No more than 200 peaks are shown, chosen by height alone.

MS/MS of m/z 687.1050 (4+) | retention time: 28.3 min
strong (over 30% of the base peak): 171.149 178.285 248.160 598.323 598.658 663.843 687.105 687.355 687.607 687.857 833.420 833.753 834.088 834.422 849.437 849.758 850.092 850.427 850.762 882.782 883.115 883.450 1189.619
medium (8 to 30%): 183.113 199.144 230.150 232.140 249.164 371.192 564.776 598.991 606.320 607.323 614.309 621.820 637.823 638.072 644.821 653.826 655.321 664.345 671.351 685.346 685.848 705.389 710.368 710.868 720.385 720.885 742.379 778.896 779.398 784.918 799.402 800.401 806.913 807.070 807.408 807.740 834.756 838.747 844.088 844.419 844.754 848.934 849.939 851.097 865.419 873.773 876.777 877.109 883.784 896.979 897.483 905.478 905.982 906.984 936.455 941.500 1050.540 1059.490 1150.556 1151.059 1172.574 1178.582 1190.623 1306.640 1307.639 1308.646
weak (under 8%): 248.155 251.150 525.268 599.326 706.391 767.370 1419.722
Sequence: VVQEDRFTTIHIQELAC[+57.0215]VSRDTK
Assignment confidence: 0.99
Modified residues: carbamidomethylation on C17
Calculated mass: 2744.3916 Da
Share of listed intensity explained: 75%
From protein: DNA-directed RNA polymerase subunit beta (rpoB, P0A8V4)
Location: 822-844
Precursor neutral mass: 2744.391 Da
Stretches of unproven order: E4-I10, S19-D21, T22-K23
Assignments: {"171.149": "a2", "199.144": "b2", "230.150": "y2-H2O", "248.160": "y2", "249.164": "y2 iso1", "251.150": "internal IH", "371.192": "internal IQE", "525.268": "y9++", "606.320": "y5", "607.323": "y5 iso1", "644.821": "y11-H2O++", "653.826": "y11++", "663.843": "b11++", "664.345": "b11++ iso1", "687.105": "precursor++++", "687.355": "precursor++++ iso1", "687.607": "precursor++++ iso2", "687.857": "precursor++++ iso3", "705.389": "y6", "706.391": "y6 iso1", "710.368": "y12++", "710.868": "y12++ iso1", "720.385": "b12++", "720.885": "b12++ iso1", "778.896": "y13++", "779.398": "y13++ iso1", "807.070": "y20+++", "807.408": "y20+++ iso1", "807.740": "y20+++ iso2", "833.420": "b21+++", "833.753": "b21+++ iso1", "834.088": "b21+++ iso2", "834.422": "b21+++ iso3", "848.934": "b14++", "849.437": "b14++ iso1", "849.758": "y21+++", "849.939": "b14++ iso2", "850.092": "y21+++ iso1", "850.427": "y21+++ iso2", "850.762": "y21+++ iso3", "865.419": "y7", "882.782": "y22+++", "883.115": "y22+++ iso1", "883.450": "y22+++ iso2", "883.784": "y22+++ iso3", "905.478": "b15++", "905.982": "b15++ iso1", "936.455": "y8", "1178.582": "y10", "1189.619": "b10", "1190.623": "b10 iso1", "1306.640": "y11", "1307.639": "y11 iso1", "1308.646": "y11 iso2", "1419.722": "y12"}

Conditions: Taxonomy: Escherichia coli. Sample conditions: run type: fraction series; strain: K12; material: affinity pull-down eluate from cell lysate; genotype: SPA-tagged yacL; treatment: anti-FLAG pull-down, bait YacL; extract: sulfo-SDA crosslinked tryptic peptides, peptide size exclusion fraction; fraction: SEC fraction 07. Proteolysis: trypsin. MS used: Orbitrap Fusion Lumos.